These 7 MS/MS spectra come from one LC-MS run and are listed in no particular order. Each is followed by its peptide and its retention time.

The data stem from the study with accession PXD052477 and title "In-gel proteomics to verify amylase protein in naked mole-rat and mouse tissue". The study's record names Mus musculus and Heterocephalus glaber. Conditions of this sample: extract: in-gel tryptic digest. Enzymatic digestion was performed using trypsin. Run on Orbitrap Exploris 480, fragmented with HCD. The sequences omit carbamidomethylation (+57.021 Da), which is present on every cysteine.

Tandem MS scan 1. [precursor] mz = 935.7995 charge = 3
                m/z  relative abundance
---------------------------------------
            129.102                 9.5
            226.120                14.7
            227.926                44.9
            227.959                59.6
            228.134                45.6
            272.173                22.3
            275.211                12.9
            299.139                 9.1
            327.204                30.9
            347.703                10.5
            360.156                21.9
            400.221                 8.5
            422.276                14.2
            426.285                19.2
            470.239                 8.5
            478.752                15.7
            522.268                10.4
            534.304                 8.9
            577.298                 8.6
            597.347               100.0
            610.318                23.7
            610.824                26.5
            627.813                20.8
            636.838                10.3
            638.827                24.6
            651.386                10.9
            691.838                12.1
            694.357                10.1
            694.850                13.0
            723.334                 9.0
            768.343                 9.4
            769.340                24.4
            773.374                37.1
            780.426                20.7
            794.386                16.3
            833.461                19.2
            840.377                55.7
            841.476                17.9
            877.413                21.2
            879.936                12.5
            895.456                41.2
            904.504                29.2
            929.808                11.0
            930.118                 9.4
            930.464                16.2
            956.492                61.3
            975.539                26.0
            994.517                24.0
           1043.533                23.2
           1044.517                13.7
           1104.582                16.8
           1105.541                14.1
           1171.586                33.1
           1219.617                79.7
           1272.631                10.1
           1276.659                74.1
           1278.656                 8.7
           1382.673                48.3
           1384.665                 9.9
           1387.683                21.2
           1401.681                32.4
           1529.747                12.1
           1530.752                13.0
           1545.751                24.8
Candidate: ARVVGNPFDSQTEQGPQVDETQFKK (99%)
Fragment annotation: 129.102 = y1-H2O; 226.120 = int(PQ); 228.134 = int(QV); 275.211 = y2; 347.703 = b7²⁺; 360.156 = int(PFD); 422.276 = y3; 426.285 = b4; 470.239 = b9-NH3²⁺; 478.752 = b9²⁺; 522.268 = b10²⁺; 577.298 = b11-H2O²⁺; 597.347 = b6; 610.318 = y10²⁺; 610.824 = y10²⁺ isotope; 627.813 = b12-H2O²⁺; 638.827 = y11²⁺; 651.386 = y5; 694.357 = y12-NH3²⁺; 780.426 = y6; 841.476 = b8; 895.456 = y7; 929.808 = parent-H2O³⁺; 930.118 = parent-NH3³⁺; 956.492 = b9; 994.517 = y8; 1043.533 = b10; 1104.582 = y9-H2O; 1105.541 = y9-NH3; 1171.586 = b11; 1219.617 = y10; 1272.631 = b12; 1276.659 = y11; 1384.665 = b13-NH3; 1387.683 = y12-NH3; 1401.681 = b13; 1529.747 = b14; 1530.752 = b14 isotope
Elution time: 35.9 minutes

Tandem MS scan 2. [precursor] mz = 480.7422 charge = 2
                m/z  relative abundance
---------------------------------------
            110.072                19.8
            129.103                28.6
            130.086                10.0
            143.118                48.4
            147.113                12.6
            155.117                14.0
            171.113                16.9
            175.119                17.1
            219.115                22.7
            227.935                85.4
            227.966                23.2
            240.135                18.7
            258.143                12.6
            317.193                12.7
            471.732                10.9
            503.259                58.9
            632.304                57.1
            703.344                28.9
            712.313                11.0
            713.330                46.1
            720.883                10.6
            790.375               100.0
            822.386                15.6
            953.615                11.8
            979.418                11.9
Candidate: GLSAEGEAAR (99%)
Fragment annotation: 143.118 = a2; 171.113 = b2; 175.119 = y1; 240.135 = b3-H2O; 258.143 = b3; 317.193 = y3; 471.732 = parent-H2O²⁺; 503.259 = y5; 632.304 = y6; 703.344 = y7; 790.375 = y8
Elution time: 15.4 minutes

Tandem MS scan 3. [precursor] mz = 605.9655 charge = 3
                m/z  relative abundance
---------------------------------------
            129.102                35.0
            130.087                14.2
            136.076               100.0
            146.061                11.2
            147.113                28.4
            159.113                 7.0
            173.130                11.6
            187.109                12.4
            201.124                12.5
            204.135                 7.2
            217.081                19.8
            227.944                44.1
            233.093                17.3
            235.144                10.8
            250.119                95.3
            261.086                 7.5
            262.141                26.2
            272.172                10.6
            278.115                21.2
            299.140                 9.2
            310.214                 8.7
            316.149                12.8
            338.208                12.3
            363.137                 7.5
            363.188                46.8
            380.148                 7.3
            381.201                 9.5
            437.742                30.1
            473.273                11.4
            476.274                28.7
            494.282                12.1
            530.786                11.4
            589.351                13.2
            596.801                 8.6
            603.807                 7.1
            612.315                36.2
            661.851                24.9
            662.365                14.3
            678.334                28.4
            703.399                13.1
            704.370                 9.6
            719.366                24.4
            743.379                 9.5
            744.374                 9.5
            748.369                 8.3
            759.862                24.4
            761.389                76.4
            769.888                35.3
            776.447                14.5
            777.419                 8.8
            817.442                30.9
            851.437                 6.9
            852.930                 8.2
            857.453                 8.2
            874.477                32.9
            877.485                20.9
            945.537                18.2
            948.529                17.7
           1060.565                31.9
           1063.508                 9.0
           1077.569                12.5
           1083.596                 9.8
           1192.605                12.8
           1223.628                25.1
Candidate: NYTDVYDKNNLLTDK (99%)
Fragment annotation: 129.102 = y1-H2O; 130.087 = y1-NH3; 136.076 = Y immonium; 147.113 = y1; 217.081 = int(TD); 250.119 = a2; 261.086 = b2-NH3; 262.141 = y2; 278.115 = b2; 316.149 = int(TDV); 363.188 = y3; 380.148 = int(YTD); 473.273 = y8²⁺; 476.274 = y4; 530.786 = y9²⁺; 589.351 = y5; 603.807 = y10-NH3²⁺; 612.315 = y10²⁺; 661.851 = y11²⁺; 703.399 = y6; 719.366 = y12²⁺; 769.888 = y13²⁺; 817.442 = y7; 945.537 = y8; 1060.565 = y9; 1223.628 = y10
Further peaks fit a co-eluting peptide: ISVYYNEATGGKYVPR/3 at m/z 606.32, with 201.124 = b2; 272.172 = y2; 776.447 = y7; 877.485 = y8; 948.529 = y9; 1077.569 = y10
Elution time: 35.6 minutes

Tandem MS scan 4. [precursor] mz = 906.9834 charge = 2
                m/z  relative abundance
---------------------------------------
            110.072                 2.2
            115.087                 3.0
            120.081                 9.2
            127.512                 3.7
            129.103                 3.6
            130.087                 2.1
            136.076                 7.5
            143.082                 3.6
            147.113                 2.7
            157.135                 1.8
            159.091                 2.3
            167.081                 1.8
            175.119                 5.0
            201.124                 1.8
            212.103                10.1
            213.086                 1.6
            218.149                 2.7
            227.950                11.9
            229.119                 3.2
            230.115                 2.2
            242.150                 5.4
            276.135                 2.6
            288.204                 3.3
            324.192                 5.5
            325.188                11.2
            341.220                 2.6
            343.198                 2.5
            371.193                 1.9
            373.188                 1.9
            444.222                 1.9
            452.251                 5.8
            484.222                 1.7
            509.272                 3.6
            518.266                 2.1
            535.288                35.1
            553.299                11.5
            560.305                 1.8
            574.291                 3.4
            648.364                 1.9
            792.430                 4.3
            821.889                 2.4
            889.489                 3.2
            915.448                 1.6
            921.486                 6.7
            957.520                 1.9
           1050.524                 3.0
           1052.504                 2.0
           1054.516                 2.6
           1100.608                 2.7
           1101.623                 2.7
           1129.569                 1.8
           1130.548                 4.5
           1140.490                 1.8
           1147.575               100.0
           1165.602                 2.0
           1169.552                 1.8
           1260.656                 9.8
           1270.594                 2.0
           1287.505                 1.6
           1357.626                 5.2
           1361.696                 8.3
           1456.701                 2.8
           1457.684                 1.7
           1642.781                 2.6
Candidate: (pyro)-QVLQTLPEENYQVLR (99%)
Fragment annotation: 136.076 = Y immonium; 175.119 = y1; 212.103 = int(QT-H2O); 230.115 = int(QT); 242.150 = int(LQ); 288.204 = y2; 324.192 = b3; 325.188 = int(LQT-H2O); 341.220 = int(VLQ); 343.198 = int(LQT); 452.251 = b4; 535.288 = b5-H2O; 553.299 = b5; 574.291 = y9²⁺; 792.430 = y6; 921.486 = y7; 1050.524 = y8; 1129.569 = y9-H2O; 1130.548 = y9-NH3; 1147.575 = y9; 1260.656 = y10; 1361.696 = y11
Further peaks fit a co-eluting peptide: AALDSGVFQSVWVSTDHDEIENVAK/3 at m/z 906.44, with 143.082 = b2; 147.113 = y1; 218.149 = y2; 371.193 = b4; 560.305 = y5; 1054.516 = y9; 1169.552 = y10; 1270.594 = y11; 1357.626 = y12; 1456.701 = y13; 1642.781 = y14
Elution time: 47.2 minutes

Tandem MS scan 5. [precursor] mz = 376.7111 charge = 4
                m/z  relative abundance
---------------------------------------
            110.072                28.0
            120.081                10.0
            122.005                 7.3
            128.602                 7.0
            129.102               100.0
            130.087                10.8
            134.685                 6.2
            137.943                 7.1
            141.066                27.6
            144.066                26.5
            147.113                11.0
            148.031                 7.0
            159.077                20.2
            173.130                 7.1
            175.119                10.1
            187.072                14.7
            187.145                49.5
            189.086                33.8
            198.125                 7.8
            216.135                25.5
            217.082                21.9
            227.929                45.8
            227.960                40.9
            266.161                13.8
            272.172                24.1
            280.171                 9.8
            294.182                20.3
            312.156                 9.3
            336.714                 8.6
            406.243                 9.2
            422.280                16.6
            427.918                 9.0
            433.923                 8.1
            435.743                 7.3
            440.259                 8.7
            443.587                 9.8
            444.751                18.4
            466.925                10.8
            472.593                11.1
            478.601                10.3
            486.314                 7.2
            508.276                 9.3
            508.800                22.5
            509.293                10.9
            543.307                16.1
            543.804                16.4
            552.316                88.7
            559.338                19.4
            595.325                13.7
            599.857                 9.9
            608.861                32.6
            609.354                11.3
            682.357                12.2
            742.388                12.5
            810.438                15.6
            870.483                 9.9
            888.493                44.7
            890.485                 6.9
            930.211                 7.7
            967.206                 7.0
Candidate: ADTISKSELHKFK (99%)
Fragment annotation: 110.072 = H immonium; 120.081 = F immonium; 129.102 = y1-H2O; 130.087 = y1-NH3; 147.113 = y1; 159.077 = a2; 187.072 = b2; 189.086 = int(DT-CO); 198.125 = int(SK-H2O); 216.135 = int(SK); 217.082 = int(DT); 266.161 = int(HK); 280.171 = y4²⁺; 294.182 = y2; 336.714 = y5²⁺; 406.243 = y10³⁺; 422.280 = y3; 435.743 = y7-H2O²⁺; 444.751 = y7²⁺; 508.800 = y8²⁺; 543.307 = y9-H2O²⁺; 543.804 = y9-NH3²⁺; 552.316 = y9²⁺; 559.338 = y4; 599.857 = y10-H2O²⁺; 608.861 = y10²⁺; 870.483 = y7-H2O; 888.493 = y7
Elution time: 20.3 minutes

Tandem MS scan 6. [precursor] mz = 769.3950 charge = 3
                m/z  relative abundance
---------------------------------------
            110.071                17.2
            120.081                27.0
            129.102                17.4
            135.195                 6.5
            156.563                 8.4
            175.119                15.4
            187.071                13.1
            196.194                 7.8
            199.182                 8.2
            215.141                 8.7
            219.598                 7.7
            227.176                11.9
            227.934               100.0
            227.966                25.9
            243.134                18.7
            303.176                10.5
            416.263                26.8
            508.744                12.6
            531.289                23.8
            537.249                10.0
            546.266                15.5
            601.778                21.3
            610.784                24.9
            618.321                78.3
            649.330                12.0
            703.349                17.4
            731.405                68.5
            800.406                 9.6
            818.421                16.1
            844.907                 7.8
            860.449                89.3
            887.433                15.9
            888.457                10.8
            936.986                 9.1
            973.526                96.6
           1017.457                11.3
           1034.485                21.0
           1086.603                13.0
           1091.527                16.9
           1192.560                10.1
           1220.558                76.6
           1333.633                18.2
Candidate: QLRDGFTSEGEILEISDIQR (99%)
Fragment annotation: 120.081 = F immonium; 175.119 = y1; 187.071 = int(EG); 199.182 = int(IL-CO); 215.141 = int(EI-CO); 227.176 = int(IL); 243.134 = int(EI); 303.176 = y2; 416.263 = y3; 508.744 = b9-H2O²⁺; 531.289 = y4; 537.249 = b10-H2O²⁺; 546.266 = b10²⁺; 601.778 = b11-H2O²⁺; 610.784 = b11²⁺; 618.321 = y5; 731.405 = y6; 800.406 = b7-H2O; 818.421 = b7; 860.449 = y7; 887.433 = b8-H2O; 888.457 = b16²⁺; 973.526 = y8; 1017.457 = b9-NH3; 1034.485 = b9; 1086.603 = y9; 1091.527 = b10; 1192.560 = a11; 1220.558 = b11; 1333.633 = b12
Elution time: 44.5 minutes

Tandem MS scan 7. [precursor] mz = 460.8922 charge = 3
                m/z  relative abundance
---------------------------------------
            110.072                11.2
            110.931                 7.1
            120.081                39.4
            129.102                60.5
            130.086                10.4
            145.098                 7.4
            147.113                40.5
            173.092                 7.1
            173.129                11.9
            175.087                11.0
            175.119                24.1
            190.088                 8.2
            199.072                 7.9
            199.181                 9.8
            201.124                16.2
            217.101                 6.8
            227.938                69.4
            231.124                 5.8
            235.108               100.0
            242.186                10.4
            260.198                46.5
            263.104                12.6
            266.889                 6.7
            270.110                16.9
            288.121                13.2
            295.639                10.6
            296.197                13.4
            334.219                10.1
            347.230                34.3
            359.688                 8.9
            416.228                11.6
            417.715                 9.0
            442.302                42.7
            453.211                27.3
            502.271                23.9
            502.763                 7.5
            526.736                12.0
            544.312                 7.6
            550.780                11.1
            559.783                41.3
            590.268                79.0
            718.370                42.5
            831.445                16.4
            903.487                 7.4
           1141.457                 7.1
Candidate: DFDTALKHYDR (99%)
Fragment annotation: 110.072 = H immonium; 120.081 = F immonium; 145.098 = int(TA-CO); 173.092 = int(TA); 175.119 = y1; 235.108 = a2; 242.186 = int(LK); 263.104 = b2; 270.110 = int(DTA-H2O); 288.121 = int(DTA); 295.639 = y4²⁺; 359.688 = y5²⁺; 416.228 = y6²⁺; 453.211 = y3; 502.271 = y8²⁺; 550.780 = y9-H2O²⁺; 559.783 = y9²⁺; 590.268 = y4; 718.370 = y5; 831.445 = y6
Elution time: 29.9 minutes